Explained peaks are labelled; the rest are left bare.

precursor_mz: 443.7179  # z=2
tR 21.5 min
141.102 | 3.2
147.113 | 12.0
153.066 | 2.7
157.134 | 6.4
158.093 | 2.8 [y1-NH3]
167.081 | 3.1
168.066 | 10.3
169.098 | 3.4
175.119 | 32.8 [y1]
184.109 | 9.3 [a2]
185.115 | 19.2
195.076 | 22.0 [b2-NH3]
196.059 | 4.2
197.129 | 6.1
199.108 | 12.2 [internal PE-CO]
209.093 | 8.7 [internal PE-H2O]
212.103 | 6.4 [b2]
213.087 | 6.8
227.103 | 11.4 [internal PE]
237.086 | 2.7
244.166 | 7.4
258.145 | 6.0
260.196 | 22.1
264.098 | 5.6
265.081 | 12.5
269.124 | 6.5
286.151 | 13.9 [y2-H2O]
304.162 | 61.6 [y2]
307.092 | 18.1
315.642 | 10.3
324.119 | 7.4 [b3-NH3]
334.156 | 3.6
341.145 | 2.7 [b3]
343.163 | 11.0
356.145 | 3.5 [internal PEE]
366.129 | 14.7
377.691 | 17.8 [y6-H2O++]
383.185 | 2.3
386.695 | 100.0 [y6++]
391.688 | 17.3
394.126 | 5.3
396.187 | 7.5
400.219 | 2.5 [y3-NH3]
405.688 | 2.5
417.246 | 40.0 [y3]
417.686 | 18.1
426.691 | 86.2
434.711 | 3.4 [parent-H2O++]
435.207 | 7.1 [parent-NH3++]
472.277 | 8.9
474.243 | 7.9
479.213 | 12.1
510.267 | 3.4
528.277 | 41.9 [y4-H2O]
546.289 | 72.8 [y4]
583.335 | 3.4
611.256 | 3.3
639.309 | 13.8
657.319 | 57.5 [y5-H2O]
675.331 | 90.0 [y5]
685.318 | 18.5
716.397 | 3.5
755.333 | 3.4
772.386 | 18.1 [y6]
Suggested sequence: NPEEIER
Confidence in the match: 0.99
Not ruled out: none in contention
Modifications: none | Precursor mass error: +2.3 ppm | Intensity explained: 61% | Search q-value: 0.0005

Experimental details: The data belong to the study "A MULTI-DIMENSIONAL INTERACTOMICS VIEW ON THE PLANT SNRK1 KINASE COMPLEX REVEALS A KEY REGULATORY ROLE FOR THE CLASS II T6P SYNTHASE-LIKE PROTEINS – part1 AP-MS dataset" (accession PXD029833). Origin (species): Arabidopsis thaliana. Digest: trypsin.